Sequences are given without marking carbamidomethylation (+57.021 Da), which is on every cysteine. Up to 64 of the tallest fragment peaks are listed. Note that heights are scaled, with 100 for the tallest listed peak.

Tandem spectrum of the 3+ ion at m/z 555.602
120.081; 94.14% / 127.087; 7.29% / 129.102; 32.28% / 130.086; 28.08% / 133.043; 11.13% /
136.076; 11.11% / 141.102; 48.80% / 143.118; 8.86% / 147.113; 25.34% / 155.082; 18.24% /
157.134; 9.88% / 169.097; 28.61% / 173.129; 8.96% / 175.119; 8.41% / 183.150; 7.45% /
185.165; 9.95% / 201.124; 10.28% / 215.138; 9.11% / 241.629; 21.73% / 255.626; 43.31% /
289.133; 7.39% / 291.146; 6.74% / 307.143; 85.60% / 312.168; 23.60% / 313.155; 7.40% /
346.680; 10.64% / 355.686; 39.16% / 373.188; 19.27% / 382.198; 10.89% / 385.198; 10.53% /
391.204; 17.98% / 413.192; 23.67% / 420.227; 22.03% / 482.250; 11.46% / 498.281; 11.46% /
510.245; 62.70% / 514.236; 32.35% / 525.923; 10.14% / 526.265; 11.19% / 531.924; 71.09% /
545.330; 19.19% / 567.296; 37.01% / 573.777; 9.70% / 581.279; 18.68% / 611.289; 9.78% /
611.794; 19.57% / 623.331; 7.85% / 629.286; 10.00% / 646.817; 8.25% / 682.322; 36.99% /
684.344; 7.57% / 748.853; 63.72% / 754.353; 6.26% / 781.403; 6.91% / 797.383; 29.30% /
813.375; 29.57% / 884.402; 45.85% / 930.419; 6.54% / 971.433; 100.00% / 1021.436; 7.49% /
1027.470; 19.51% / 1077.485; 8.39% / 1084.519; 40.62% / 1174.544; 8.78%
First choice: APGFAHLSAMDFLCK
ID confidence: 0.99
Elemental formula: C75H113N19O20S2
Monoisotopic mass: 1663.7851 Da
Explained intensity: 70%
Backbone bonds with an ion: 12 of 14
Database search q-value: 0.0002
Peak labels: 120.08 [F immonium], 127.09 [internal PG-CO], 129.10 [y1-H2O], 130.09 [y1-NH3], 133.04 [C(cam) immonium], 141.10 [a2], 147.11 [y1], 155.08 [internal PG], 169.10 [b2], 173.13 [internal LS-CO], 201.12 [internal LS], 289.13 [y2-H2O], 291.15 [b6^2], 307.14 [y2], 373.19 [b4], 382.20 [b8-H2O^2], 391.20 [b8^2], 413.19 [internal GFAH], 420.23 [y3], 510.25 [internal PGFAH], 531.92 [y14^3], 567.30 [y4], 581.28 [b6], 611.29 [y10^2], 623.33 [internal PGFAHL], 646.82 [y11^2], 682.32 [y5], 748.85 [y13^2], 781.40 [b8], 797.38 [y14^2], 884.40 [y7], 971.43 [y8], 1084.52 [y9]

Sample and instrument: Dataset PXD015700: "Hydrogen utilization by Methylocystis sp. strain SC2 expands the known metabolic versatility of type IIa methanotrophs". Derived from Methylocystis hydrogenophila. Conditions of this sample: strain: SC2; material: cells. Cleaved with trypsin. Spectra from Q Exactive.